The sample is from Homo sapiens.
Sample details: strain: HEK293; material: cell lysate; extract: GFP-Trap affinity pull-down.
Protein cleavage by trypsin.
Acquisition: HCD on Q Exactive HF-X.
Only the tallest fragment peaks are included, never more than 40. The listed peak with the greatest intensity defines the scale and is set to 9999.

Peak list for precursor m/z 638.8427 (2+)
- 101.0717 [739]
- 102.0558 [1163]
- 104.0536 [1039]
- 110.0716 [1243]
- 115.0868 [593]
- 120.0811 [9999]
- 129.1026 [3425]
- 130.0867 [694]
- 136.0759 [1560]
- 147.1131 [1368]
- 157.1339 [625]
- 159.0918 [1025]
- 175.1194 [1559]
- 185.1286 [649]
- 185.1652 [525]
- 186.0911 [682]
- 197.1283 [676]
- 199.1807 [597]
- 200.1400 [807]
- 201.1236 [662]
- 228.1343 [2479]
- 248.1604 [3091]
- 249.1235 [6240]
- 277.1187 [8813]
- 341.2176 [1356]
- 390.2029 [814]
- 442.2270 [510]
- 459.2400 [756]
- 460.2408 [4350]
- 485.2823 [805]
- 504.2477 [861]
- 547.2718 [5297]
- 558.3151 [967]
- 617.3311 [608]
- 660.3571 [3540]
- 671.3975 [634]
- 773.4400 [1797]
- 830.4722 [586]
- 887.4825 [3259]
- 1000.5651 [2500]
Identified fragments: y1 +K at 147.1131, y2 +T at 248.1604, y4 +PD at 460.2408, y5 +S at 547.2718, y6 +I at 660.3571, y7 +L at 773.4400, y8 +N at 887.4825, y9 +I at 1000.5651, b2 +FE at 277.1187, b3 +I at 390.2029, b4 +N at 504.2477, b5 +L at 617.3311, y1-H2O at 129.1026, y1-NH3 at 130.0867, y4-H2O at 442.2270, a2 at 249.1235, internal IN-CO at 200.1400, internal IS at 201.1236, internal IN at 228.1343, internal INL at 341.2176, immonium E at 102.0558, immonium F at 120.0811
Top candidate: FEINLISPDTK - firm, 99%
Modifications: none
Formula: C58H93N13O19
Monoisotopic mass: 1275.6711 Da
Matched intensity: 81%
Backbone bonds with an ion: 8 of 10
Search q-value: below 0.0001
From protein: TBC1 domain family member 4 (TBC1D4, O60343)
Protein positions: 364-374
Taxon: Homo sapiens
Order not fixed by the main ion series: F1-E2, P8-D9